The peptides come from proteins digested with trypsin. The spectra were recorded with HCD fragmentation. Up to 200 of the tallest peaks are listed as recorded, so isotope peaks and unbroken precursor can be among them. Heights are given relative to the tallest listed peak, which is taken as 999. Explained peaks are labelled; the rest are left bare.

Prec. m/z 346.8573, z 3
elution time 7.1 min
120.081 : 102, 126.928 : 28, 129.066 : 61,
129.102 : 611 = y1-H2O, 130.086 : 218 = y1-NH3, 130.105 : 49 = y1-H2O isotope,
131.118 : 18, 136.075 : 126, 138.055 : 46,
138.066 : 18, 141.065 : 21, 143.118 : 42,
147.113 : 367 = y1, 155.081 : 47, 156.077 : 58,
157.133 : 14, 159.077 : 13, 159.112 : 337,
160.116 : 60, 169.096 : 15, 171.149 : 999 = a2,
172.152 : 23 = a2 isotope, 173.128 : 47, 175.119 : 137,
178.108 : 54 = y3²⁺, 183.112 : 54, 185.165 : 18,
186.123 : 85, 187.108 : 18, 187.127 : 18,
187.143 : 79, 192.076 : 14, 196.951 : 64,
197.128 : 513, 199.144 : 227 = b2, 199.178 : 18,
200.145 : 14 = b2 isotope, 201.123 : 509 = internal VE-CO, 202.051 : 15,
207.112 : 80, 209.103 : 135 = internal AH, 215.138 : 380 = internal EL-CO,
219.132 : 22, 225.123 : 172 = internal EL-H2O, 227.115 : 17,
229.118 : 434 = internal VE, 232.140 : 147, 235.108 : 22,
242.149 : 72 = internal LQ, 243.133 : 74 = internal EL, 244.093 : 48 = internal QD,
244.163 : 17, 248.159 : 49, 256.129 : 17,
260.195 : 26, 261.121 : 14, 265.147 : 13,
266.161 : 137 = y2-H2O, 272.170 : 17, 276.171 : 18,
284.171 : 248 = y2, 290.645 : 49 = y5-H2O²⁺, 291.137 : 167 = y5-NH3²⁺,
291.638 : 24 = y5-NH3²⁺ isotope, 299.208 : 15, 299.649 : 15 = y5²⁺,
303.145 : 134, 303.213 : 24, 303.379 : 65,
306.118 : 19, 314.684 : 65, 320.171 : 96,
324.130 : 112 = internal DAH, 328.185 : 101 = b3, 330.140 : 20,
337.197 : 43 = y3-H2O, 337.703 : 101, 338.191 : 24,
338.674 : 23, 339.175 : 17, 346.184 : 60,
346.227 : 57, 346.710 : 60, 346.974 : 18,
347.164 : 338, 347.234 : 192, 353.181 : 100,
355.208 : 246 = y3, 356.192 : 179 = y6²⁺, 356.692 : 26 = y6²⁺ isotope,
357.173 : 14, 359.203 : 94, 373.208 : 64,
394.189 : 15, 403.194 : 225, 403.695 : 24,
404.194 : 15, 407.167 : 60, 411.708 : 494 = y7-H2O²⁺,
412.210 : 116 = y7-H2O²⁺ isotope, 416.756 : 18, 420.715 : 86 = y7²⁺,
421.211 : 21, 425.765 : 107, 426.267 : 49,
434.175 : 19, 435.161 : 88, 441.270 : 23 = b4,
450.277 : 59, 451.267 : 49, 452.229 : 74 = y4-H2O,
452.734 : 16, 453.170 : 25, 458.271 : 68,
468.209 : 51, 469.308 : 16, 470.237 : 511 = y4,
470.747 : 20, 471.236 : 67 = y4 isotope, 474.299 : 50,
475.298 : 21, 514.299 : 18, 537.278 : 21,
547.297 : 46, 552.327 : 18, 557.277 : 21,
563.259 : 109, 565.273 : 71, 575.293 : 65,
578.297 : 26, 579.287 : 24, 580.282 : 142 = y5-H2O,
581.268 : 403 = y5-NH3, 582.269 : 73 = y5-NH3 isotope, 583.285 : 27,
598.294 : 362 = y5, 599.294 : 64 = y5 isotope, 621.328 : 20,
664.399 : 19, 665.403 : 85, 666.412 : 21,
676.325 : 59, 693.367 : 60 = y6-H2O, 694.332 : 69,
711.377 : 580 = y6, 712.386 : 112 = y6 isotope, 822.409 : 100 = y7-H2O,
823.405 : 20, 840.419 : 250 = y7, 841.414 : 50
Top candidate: VVELQDAHK (99%)
Mods: none
Elemental formula: C45H75N13O15
Monoisotopic mass: 1037.5506 Da
Protein match: Alpha-actinin-1 (ACTN1, A0A2B4S9F1)
Location: 495-503
Taxon: Stylophora pistillata
Observed mass: 1037.550 Da
Specificity: one end was not made by the enzyme
Residues the ladder does not order: none